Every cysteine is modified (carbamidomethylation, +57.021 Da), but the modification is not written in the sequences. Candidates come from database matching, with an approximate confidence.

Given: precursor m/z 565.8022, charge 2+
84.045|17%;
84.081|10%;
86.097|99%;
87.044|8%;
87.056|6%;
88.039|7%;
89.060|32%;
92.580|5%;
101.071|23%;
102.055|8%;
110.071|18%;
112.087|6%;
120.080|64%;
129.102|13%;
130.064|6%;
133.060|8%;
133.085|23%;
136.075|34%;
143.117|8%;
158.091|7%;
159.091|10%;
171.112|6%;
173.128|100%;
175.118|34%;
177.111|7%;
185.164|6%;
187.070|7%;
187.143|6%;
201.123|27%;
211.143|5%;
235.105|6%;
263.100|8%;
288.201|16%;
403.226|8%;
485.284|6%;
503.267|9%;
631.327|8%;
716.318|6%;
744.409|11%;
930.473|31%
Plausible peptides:
#1 TVGELQAAWR - 99%
Chemical formula: C50H79N15O15; Calculated mass: 1129.5880 Da; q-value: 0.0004; Observed mass: 1129.590 Da; Stretches of unproven order: T1-V2, G3-E4, A7-W9
Labelled peaks: 175.118 = y1, 503.267 = y4, 631.327 = y5, 744.409 = y6, 930.473 = y8, 201.123 = b2, 158.091 = y1-NH3, 173.128 = a2, 187.070 = internal GE, 84.045 = imm E-H2O, 86.097 = imm L/I, 101.071 = imm Q, 102.055 = imm E, 112.087 = imm R-NH3, 159.091 = imm W

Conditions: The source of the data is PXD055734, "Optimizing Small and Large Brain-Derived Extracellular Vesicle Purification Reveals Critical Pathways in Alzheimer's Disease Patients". This one is from Homo sapiens. The sample: material: brain-derived extracellular vesicles (prefrontal cortex, post-mortem); clinical group: Alzheimer's disease; extract: enriched-small extracellular vesicles; brain dissociation enzyme: collagenase. Proteolysis: trypsin. The peptide ions were fragmented by HCD; the mass spectrometer was Q Exactive.